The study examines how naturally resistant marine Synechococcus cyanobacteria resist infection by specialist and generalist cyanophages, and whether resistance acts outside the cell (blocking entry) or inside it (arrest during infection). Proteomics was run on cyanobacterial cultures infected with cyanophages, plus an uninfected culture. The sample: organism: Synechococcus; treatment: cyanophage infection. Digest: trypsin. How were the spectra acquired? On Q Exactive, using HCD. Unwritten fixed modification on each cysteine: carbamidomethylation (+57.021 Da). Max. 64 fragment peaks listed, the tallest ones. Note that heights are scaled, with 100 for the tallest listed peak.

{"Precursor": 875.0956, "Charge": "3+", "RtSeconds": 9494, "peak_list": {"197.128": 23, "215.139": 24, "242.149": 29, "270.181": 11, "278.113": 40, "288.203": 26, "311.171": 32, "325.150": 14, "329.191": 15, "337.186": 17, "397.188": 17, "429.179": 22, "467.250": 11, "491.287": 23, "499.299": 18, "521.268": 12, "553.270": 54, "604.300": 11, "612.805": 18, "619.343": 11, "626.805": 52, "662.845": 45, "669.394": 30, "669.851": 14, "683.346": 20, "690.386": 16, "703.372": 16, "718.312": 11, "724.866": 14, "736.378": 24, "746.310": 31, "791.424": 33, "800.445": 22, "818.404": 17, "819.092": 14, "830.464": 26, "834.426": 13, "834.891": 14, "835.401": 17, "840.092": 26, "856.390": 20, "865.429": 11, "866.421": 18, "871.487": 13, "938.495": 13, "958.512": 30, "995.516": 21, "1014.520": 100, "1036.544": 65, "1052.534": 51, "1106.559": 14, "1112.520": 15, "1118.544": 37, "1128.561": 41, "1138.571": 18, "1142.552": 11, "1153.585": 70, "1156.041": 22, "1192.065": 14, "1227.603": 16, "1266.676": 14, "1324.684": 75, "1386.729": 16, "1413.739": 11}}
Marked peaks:
242.15	b3+
329.19	y3+
499.30	y5+
669.39	y7+
800.45	y8+
871.49	y9+
958.51	y10+
1112.52	y20++
1118.54	y11+
1156.04	y21++
Best candidate: GLAASSQNEYKENLCSAMGIGIGPR
P(correct): 90%
Formula: C109H179N33O38S2; Precursor mass error: +4.6 ppm; Intensity explained: 14%; Bonds covered: 10 of 24; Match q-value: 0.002; Order taken from the database: G1-A3, S6-L14, G19-I20, G21-I22, G23-R25